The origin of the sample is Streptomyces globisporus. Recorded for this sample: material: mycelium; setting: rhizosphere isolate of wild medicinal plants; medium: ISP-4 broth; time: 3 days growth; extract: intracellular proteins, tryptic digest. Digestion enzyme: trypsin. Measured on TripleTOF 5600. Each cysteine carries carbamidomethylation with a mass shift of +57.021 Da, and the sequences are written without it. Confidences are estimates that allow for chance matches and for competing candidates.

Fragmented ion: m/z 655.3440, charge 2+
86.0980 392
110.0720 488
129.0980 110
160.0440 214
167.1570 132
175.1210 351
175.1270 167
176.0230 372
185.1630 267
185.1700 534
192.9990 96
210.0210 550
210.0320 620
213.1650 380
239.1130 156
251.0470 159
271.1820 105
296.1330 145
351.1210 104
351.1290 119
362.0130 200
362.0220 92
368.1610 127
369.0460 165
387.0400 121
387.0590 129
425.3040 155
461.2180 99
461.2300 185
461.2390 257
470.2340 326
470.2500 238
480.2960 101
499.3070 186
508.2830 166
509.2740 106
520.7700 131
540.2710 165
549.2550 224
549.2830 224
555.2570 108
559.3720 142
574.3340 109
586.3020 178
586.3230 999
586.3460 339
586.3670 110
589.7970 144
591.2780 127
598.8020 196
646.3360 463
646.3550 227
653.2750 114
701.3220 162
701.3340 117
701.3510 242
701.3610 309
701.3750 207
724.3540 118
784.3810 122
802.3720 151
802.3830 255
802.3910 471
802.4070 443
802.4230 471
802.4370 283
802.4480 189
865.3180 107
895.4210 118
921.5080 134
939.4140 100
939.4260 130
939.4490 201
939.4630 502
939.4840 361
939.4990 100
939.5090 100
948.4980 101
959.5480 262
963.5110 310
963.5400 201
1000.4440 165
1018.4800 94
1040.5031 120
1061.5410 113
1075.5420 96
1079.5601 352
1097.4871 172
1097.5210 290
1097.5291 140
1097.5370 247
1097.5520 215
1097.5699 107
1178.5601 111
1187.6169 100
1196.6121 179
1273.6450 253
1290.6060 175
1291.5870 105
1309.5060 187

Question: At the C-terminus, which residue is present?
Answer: R, arginine.

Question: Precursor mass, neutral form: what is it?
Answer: A neutral mass of 1308.673 Da follows from (m/z − 1.00728) × 2.

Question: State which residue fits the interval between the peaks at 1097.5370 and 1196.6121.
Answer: The difference is 99.0751, which corresponds to valine (V), residue mass 99.0684.

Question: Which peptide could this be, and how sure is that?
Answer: IVGTHTDSPNLR
Probability correct: 0.99
Could also be: -

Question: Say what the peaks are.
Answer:
586.3230: y5
939.4630: y8
110.0720: immonium H
646.3360: prec-H2O++
802.4070: y7
86.0980: immonium L/I
175.1210: y1
470.2340: y8++
701.3610: y6
185.1630: a2
1097.5370: y10
598.8020: y11++
499.3070: y4
461.2300: y8-H2O++
1196.6121: y11
508.2830: b5
540.2710: y10-H2O++
296.1330: internal GTH
589.7970: y11-H2O++
520.7700: y9++
784.3810: y7-H2O
1040.5031: y9
724.3540: b7
480.2960: a5

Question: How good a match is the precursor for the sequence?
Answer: Theory gives m/z 655.3466; the error is then -3.9 ppm.